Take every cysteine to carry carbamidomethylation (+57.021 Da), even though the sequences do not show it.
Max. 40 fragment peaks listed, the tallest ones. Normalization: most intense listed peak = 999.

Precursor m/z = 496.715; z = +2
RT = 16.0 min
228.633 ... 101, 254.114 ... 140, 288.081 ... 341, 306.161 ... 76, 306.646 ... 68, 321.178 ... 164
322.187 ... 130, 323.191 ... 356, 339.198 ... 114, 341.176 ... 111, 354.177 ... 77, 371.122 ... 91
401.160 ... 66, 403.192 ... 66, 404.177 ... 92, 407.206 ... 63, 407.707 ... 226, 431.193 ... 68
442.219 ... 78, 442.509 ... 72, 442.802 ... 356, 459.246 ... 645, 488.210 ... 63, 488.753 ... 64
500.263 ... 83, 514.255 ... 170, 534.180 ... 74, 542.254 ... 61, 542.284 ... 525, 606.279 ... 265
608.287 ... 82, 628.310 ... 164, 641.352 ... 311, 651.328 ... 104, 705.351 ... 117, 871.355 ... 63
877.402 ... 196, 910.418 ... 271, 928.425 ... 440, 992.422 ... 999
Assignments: 288.081: b3, 322.187: y2, 442.219: y3-NH3, 459.246: y3, 488.210: parent-NH3²⁺, 534.180: b5, 542.284: y4-CH4SO, 606.279: y4, 641.352: y5-CH4SO, 705.351: y5, 877.402: y7, 992.422: parent
Hits: {"DGDVM[+15.9949]HFR": "99%"}
Molecular formula: C41H61N13O14S; Calculated monoisotopic mass: 991.4182 Da; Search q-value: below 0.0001; Measured neutral mass: 991.415 Da

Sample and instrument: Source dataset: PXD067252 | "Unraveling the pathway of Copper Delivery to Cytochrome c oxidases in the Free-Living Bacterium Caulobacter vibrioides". The sample material stems from Caulobacter vibrioides NA1000. Sample details: strain: NA1000; material: whole cells. The sample was digested using trypsin. The experiment used timsTOF Pro as its mass spectrometer.